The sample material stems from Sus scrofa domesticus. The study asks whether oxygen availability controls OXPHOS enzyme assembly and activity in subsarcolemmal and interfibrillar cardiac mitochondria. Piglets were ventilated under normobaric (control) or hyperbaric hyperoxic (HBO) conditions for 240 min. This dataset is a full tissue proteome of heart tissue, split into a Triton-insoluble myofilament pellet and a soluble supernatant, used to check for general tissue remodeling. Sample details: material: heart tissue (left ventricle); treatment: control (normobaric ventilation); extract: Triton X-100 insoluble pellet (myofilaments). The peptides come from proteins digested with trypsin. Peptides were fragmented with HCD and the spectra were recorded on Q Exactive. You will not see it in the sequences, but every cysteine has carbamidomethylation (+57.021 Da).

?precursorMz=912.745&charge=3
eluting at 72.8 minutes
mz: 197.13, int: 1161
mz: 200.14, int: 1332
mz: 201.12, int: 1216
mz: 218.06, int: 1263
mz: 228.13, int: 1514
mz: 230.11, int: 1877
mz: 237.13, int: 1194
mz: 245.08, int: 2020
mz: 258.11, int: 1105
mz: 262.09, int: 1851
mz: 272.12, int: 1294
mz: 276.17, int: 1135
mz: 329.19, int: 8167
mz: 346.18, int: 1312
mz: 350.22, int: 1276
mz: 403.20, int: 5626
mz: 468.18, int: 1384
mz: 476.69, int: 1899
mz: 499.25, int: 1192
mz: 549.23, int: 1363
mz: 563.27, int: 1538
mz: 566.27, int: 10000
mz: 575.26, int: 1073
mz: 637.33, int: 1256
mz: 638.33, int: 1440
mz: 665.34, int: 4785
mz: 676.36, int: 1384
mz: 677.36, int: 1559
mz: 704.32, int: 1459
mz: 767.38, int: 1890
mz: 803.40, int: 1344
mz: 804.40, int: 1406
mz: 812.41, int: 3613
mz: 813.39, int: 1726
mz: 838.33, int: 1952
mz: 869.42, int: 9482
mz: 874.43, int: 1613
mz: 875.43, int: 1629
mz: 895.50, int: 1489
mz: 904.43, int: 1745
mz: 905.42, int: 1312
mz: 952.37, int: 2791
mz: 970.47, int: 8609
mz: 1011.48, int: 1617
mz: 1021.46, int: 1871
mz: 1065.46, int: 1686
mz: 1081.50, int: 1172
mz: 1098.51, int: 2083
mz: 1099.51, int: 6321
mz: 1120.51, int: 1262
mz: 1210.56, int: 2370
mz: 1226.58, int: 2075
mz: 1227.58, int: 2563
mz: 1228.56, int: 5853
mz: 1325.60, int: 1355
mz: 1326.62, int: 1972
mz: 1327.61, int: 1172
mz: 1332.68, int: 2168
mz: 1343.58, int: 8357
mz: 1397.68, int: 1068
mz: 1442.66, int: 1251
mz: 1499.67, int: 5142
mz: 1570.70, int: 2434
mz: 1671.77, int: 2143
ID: NM(ox)KDEGFNITAGVDEETGFVYGGNR
Certainty: 0.99
Matched intensity: 62%
Measured neutral mass: 2735.213 Da
Peaks accounted for:
| m/z | ion |
|---|---|
| 200.14 | int. NI-CO |
| 228.13 | int. NI |
| 230.11 | int. TAG |
| 245.08 | int. DE |
| 262.09 | b2 |
| 272.12 | int. GVD |
| 346.18 | y3 |
| 403.20 | y4 |
| 468.18 | b8-NH3++ |
| 476.69 | b8++ |
| 549.23 | y5-NH3 |
| 566.27 | y5 |
| 665.34 | y6 |
| 812.41 | y7 |
| 838.33 | b7 |
| 869.42 | y8 |
| 952.37 | b8 |
| 970.47 | y9 |
| 1065.46 | b9 |
| 1081.50 | y10-H2O |
| 1099.51 | y10 |
| 1210.56 | y11-H2O |
| 1228.56 | y11 |
| 1343.58 | y12 |
| 1442.66 | y13 |
| 1499.67 | y14 |
| 1570.70 | y15 |
| 1671.77 | y16 |